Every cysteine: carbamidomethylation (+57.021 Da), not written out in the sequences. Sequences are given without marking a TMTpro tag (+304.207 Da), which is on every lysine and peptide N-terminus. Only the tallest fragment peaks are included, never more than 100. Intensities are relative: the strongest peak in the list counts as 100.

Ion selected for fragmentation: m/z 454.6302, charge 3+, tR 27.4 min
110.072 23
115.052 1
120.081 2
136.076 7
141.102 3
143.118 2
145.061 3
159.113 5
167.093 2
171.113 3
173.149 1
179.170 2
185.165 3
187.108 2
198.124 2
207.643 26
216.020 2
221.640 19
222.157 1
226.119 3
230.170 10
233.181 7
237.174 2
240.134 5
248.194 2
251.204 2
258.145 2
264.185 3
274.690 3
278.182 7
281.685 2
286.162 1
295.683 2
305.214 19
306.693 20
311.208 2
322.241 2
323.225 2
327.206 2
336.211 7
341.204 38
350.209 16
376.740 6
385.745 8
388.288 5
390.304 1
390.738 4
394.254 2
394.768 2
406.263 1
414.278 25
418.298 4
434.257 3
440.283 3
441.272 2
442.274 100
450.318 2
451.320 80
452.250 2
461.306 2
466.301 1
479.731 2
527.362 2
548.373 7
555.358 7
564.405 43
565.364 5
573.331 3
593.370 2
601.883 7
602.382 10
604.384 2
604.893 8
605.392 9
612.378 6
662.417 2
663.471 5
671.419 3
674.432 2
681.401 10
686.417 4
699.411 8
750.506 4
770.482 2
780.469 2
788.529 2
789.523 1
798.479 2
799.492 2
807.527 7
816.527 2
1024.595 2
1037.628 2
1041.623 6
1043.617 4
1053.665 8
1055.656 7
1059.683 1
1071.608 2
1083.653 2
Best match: HIGSVIK
ID confidence: 98%
Could also be: nothing close
Elemental formula: C50[13C]14H110N12[15N]4O15; From protein: BRCA2 and CDKN1A-interacting protein (BCCIP, Q9P287); Position in protein: 101-107; Observed mass: 1360.869 Da; Specificity: one end was not made by the enzyme
Matched peaks: 110.072 = imm H, 143.118 = internal-IG-CO, 145.061 = internal-GS, 159.113 = internal-SV-CO, 171.113 = internal-IG, 187.108 = internal-SV, 221.640 = b1++, 240.134 = internal-IGS-H2O, 258.145 = internal-IGS, 278.182 = b2++, 305.214 = intact tag, 306.693 = b3++, 341.204 = b4-H2O++, 350.209 = b4++, 390.738 = b5-H2O++, 414.278 = a1, 442.274 = b1, 451.320 = y1, 527.362 = a2, 555.358 = b2, 564.405 = y2, 612.378 = b3, 663.471 = y3, 671.419 = a4, 681.401 = b4-H2O, 699.411 = b4, 750.506 = y4, 770.482 = a5, 780.469 = b5-H2O, 789.523 = y5-H2O, 798.479 = b5, 807.527 = y5

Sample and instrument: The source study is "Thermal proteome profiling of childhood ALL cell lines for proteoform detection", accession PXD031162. The origin of the sample is Homo sapiens. Conditions of this sample: material: cells; health: childhood B cell precursor acute lymphoblastic leukemia; extract: soluble protein after heat treatment; fraction: 56. Protein digestion was performed with trypsin. MS2 spectra: HCD, acquired on Q Exactive HF.